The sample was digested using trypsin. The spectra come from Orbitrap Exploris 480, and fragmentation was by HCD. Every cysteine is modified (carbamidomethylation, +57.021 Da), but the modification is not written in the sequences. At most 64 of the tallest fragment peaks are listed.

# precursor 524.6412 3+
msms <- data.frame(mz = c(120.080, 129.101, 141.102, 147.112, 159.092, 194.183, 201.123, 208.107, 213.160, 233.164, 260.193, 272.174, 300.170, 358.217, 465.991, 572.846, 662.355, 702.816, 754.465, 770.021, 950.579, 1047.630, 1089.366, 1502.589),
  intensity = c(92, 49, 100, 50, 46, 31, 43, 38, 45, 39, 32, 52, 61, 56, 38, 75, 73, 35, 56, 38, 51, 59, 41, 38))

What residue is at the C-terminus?
Lysine (K)

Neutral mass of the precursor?
That works out to 1570.902 Da: (m/z − 1.00728) × 3.

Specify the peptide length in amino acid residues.
The peptide has 13 residues.

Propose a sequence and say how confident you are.
LWQPPPVMIIHLK (very high, 99%)

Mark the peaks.
y1-H2O	129.101
y1	147.112
imm. W	159.092
y2	260.193
a2	272.174
b2	300.170
int. MII	358.217
y10++	572.846
y6	754.465
y8	950.579
y9	1047.630